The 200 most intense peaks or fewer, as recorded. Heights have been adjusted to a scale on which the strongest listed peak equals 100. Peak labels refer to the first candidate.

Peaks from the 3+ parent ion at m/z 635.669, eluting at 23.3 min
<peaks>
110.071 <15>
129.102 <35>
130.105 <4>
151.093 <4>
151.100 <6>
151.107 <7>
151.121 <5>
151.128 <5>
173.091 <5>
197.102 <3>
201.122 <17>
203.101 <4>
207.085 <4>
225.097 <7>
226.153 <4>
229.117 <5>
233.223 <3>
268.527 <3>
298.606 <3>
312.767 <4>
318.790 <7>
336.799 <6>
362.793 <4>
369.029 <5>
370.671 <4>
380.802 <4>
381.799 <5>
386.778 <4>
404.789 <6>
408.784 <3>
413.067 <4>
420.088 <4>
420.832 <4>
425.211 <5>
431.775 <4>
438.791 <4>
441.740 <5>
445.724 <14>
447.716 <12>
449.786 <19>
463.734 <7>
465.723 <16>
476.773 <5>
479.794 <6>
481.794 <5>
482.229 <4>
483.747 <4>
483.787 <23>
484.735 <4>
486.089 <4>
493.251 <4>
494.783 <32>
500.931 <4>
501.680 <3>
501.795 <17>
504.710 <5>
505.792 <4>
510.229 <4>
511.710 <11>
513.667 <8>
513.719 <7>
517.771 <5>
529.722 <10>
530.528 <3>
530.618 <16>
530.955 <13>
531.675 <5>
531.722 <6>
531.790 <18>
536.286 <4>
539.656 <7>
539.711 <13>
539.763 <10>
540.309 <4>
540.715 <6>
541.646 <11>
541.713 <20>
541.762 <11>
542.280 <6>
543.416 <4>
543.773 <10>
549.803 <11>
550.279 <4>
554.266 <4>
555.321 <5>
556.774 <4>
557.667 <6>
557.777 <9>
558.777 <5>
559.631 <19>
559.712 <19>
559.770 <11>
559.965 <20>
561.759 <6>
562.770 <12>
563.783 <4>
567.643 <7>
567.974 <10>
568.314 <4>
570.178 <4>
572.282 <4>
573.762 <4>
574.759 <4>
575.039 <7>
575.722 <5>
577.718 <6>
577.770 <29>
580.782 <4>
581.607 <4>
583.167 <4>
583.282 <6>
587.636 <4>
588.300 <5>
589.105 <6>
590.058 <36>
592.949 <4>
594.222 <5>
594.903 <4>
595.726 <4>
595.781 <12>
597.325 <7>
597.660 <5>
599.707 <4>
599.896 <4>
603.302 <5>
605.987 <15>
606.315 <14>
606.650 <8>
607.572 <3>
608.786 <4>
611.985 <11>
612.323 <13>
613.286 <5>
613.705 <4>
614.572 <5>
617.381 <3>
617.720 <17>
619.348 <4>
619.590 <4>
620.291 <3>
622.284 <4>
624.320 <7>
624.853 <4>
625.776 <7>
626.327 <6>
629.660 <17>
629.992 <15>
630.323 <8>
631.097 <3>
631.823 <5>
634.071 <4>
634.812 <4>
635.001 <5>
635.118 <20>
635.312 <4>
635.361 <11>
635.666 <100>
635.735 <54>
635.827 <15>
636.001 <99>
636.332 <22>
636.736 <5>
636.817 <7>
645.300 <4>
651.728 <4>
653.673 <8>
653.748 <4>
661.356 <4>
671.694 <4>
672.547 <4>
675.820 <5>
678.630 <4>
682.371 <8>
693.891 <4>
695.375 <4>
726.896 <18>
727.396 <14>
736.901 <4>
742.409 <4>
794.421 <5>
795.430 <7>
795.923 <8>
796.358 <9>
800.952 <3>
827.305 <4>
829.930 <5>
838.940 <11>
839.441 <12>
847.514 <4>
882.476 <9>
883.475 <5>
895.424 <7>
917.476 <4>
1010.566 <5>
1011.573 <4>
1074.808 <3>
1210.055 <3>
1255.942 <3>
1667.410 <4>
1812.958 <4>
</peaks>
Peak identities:
882.476 → y9
441.740 → y9++
1010.566 → y10
505.792 → y10++
555.321 → y11++
619.348 → y12++
726.896 → y15++
795.430 → y16++
530.618 → y16+++
838.940 → y17++
559.631 → y17+++
597.325 → y18+++
229.117 → b2
510.229 → b5
796.358 → b8
895.424 → b9
829.930 → y17-H2O++
201.122 → a2
629.660 → parent-H2O+++
635.666 → parent+++
110.071 → imm(H)
530.955 → y16+++ isotope
559.965 → y17+++ isotope
597.660 → y18+++ isotope
629.992 → parent-H2O+++ isotope
630.323 → parent-H2O+++ 2nd isotope
636.001 → parent+++ isotope
636.332 → parent+++ 2nd isotope
727.396 → y15++ isotope
839.441 → y17++ isotope
883.475 → y9 isotope
1011.573 → y10 isotope
Best match: DLSHGSAQVKGHGKKVADA, probable, 90%
Modifications: none; Formula: C80H133N27O27; Calculated monoisotopic mass: 1903.9864 Da; Bond coverage: 9 of 18; Protein: Hemoglobin subunit alpha (HBA1, P69905); Measured neutral mass: 1903.985 Da; Order not shown by the fragments: S6-A7, G11-A19

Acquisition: This one is from Homo sapiens. The sample: material: tumor tissue; clinical group: clear cell renal cell carcinoma; extract: HLA class II peptides (Tü39 and L243 immunoprecipitation). Protease treatment was omitted before the peptides were measured. MS instrument: LTQ Orbitrap | fragmentation: HCD.